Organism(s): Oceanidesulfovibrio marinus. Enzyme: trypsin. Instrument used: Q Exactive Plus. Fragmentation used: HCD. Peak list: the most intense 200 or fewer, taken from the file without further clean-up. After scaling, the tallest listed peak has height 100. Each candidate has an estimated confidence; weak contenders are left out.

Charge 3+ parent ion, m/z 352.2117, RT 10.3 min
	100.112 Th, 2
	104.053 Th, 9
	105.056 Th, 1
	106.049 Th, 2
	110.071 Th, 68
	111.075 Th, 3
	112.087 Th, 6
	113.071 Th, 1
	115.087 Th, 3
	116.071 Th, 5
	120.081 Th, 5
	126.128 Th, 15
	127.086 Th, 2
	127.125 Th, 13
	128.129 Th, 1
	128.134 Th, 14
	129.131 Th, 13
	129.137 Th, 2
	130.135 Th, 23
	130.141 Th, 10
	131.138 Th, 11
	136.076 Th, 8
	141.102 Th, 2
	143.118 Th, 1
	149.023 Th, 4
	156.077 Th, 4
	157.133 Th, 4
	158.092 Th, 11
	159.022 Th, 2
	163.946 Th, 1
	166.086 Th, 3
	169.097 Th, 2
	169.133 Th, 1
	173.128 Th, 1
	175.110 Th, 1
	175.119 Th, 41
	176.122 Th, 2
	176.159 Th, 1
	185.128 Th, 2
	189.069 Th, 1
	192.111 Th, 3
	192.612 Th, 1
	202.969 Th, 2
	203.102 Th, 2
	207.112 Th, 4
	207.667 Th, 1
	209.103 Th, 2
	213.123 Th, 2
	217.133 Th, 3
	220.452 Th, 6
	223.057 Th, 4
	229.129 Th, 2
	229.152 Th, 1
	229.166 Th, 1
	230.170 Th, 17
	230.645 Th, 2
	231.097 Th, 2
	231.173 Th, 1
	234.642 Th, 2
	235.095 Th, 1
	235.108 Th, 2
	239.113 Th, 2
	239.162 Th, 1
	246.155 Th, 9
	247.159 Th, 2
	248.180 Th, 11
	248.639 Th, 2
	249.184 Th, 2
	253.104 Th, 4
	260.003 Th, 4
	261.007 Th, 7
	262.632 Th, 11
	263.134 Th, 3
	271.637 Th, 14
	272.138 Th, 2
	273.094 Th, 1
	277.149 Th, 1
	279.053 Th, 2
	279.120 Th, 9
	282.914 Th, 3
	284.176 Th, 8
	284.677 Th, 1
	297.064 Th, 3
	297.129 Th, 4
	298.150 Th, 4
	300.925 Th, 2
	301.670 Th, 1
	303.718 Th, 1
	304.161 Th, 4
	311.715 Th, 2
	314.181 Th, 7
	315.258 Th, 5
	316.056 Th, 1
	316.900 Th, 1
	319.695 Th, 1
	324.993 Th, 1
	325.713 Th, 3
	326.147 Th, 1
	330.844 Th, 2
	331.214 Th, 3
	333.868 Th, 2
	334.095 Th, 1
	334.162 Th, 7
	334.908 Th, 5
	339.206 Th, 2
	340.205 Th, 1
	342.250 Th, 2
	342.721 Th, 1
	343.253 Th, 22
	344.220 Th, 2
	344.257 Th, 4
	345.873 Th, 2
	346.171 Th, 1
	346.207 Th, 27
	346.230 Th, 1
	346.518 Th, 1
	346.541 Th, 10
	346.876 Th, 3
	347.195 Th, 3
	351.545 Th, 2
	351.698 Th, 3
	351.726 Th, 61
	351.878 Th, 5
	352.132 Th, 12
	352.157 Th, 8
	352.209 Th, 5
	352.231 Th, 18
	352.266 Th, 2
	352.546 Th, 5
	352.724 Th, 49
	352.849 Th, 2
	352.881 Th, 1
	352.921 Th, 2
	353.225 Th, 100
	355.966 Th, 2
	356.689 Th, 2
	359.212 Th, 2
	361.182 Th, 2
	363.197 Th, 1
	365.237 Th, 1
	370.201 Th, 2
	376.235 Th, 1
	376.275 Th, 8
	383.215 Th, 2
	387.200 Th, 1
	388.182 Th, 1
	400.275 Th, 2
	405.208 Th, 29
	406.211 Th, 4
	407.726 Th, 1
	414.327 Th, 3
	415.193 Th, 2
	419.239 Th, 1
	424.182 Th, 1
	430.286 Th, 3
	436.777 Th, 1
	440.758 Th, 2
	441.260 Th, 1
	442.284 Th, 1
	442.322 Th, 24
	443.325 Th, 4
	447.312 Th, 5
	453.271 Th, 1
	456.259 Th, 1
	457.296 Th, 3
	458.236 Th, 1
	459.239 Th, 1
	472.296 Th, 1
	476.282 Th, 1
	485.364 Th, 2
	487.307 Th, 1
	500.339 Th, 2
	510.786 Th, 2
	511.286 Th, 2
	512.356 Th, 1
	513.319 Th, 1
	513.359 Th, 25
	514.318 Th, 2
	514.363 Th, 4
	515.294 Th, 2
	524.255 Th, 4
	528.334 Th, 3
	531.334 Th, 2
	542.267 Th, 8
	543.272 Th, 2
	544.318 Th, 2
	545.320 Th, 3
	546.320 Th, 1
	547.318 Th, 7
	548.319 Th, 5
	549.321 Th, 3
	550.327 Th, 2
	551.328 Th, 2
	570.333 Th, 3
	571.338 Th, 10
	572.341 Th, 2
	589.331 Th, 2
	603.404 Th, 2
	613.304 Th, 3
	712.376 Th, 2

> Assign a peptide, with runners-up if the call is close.
(tmt)-LVAHTER [0.99]

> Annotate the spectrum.
ion	m/z
y1	175.119
y2	304.161
y3	405.208
y4	542.267
y4++	271.637
y5	613.304
y6	712.376
y6++	356.689
b1	343.253
b2	442.322
b3	513.359
b4++	325.713
b5++	376.235
b6++	440.758
y1-NH3	158.092
y3-H2O	387.200
y3-NH3	388.182
y4-H2O	524.255
y4-H2O++	262.632
y5-H2O++	298.150
a1	315.258
a2	414.327
a3	485.364
p-H2O+++	346.207
p+++	352.209
int TE-CO	203.102
int AH	209.103
int TE	231.097
int HT	239.113
imm(H)	110.071
imm(R-NH3)	112.087
tag ion	230.170
tag reporter	126.128
tag reporter	127.125
tag reporter	128.129
tag reporter	128.134
tag reporter	129.131
tag reporter	129.137
tag reporter	130.135
tag reporter	130.141
tag reporter	131.138
imm(H) isotope	111.075
y1 isotope	176.122
tag ion isotope	231.173
y4-H2O++ isotope	263.134
y4++ isotope	272.138
b1 isotope	344.257
p-H2O+++ isotope	346.541
p-H2O+++ 2nd isotope	346.876
p+++ isotope	352.546
p+++ 2nd isotope	352.881
y3 isotope	406.211
b6++ isotope	441.260
b2 isotope	443.325
b3 isotope	514.363
y4 isotope	543.272

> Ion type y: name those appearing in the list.
y1, y2, y3, y4, y5 and y6.

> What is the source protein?
MinD/ParA family protein (DQK91_19180, A0A6P1ZBG2), residues 242 to 248.